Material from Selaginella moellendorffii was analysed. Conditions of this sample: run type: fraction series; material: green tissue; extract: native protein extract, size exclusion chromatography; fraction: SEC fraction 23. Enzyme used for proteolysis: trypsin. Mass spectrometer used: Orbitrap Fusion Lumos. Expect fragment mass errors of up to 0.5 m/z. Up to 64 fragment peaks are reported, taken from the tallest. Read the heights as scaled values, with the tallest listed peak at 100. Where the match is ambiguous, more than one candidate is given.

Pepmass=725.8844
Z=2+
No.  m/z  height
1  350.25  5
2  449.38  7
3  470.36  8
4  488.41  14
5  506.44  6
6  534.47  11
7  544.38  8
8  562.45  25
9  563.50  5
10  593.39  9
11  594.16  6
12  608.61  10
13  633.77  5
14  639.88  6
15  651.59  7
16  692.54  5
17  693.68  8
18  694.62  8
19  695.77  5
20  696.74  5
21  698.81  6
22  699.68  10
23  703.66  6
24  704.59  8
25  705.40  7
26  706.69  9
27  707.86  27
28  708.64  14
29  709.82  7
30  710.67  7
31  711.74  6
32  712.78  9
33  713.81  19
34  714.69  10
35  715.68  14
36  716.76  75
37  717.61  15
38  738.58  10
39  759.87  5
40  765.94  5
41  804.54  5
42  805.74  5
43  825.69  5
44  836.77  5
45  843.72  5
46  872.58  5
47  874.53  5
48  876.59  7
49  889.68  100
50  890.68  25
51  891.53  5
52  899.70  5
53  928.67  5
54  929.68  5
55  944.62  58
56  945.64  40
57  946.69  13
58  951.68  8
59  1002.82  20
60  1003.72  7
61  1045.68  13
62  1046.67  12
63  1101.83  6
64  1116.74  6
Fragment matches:
350.25	b3
449.38	b4
534.47	a5
544.38	b5-H2O
562.45	b5
563.50	b5 iso1
608.61	y5
703.66	y6-H2O
704.59	y6-NH3
716.76	p-H2O++
825.69	b8-H2O
843.72	b8
872.58	y8-NH3
889.68	y8
890.68	y8 iso1
944.62	b9
945.64	b9 iso1
1002.82	y9
1003.72	y9 iso1
1101.83	y10
Possible sequences: {"YGEVLPALTNM[Oxidation]VK": 0.90}
Calculated monoisotopic mass: 1449.7538 Da; Mass error: +0.3 ppm; Share of listed intensity explained: 53%; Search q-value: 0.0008; Residues the ladder does not order: Y1-E3, P6-L8, N10-K13